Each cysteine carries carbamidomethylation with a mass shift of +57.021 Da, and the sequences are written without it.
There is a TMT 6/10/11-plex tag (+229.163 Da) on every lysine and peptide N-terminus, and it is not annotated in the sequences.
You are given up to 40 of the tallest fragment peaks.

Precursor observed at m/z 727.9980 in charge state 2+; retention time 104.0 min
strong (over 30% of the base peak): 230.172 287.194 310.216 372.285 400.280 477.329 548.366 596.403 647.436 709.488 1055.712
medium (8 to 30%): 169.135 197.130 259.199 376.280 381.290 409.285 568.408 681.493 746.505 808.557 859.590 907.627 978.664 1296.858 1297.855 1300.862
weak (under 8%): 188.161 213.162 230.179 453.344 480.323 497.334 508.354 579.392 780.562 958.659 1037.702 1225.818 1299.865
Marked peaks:
169.135,int. PV-CO
197.130,int. PV
213.162,int. VL
230.172,tag ion
259.199,a1
287.194,b1
310.216,int. IPV
372.285,a2
376.280,y1
400.280,b2
409.285,int. PVLV
477.329,y2
497.334,b3
508.354,int. PVLVV
548.366,y3
568.408,a4
579.392,int. PVLVVA
596.403,b4
647.436,y4
681.493,a5
709.488,b5
746.505,y5
780.562,a6
808.557,b6
859.590,y6
907.627,b7
958.659,y7
978.664,b8
1037.702,y8-H2O
1055.712,y8
Sequence: GIPVLVVATK
How sure: confident, 99%
Modified residues: only the fixed ones; Calculated mass: 1453.9638 Da; Share of listed intensity explained: 93%; Bond coverage: 9 of 9; Source protein: Probable GTP-binding protein EngB (engB, B8FVH0); Taxon: Desulfitobacterium hafniense; Observed mass: 1453.981 Da; Order not fixed by the main ion series: none

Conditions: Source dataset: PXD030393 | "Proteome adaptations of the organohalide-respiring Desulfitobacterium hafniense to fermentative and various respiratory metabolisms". Species sampled: Desulfitobacterium hafniense DCB-2. The digestion used trypsin. Acquisition: HCD on Orbitrap Fusion Lumos.